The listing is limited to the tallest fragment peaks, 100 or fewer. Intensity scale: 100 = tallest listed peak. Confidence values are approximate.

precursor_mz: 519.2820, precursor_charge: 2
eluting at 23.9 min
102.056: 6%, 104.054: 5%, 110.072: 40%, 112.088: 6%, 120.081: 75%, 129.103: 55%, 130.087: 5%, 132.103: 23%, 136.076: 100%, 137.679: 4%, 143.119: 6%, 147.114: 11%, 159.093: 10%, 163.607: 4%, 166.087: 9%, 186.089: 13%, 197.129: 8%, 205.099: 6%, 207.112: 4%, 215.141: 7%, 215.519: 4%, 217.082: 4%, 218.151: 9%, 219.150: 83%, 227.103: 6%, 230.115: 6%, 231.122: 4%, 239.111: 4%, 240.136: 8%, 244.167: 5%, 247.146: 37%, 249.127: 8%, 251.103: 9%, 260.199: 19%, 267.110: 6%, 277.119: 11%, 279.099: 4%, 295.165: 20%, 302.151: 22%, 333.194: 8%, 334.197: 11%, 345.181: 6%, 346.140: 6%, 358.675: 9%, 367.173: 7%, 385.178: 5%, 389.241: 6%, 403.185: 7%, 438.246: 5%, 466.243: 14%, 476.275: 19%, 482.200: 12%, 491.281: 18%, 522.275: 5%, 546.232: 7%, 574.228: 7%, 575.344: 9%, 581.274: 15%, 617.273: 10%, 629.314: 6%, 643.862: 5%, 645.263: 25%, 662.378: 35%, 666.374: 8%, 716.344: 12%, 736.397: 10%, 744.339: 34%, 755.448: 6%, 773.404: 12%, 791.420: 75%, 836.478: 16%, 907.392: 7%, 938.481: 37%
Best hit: VFESVSEKL
Probability correct: 99%
Could also be: none close
Formula: C47H76N10O16
Calculated mass: 1036.5441 Da
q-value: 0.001
Protein: NADH-quinone oxidoreductase subunit E (SAMN02745219_03255, A0A1M6LVU2)
Residues: 100-108
Cleavage: one end was not made by the enzyme
Identified fragments:
| m/z | ion |
|---|---|
| 102.056 | imm E |
| 120.081 | imm F |
| 132.103 | y1 |
| 219.150 | a2 |
| 247.146 | b2 |
| 260.199 | y2 |
| 345.181 | internal SEK |
| 389.241 | y3 |
| 403.185 | internal ESVS |
| 476.275 | y4 |
| 575.344 | y5 |
| 662.378 | y6 |
| 773.404 | y7-H2O |
| 791.420 | y7 |
| 938.481 | y8 |

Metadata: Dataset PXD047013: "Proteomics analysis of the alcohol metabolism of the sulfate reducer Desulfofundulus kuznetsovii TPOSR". Sample organism: Desulfofundulus sp. TPOSR. Cleaved with trypsin. The measurements used Orbitrap Exploris 480 as the mass spectrometer and HCD for fragmentation.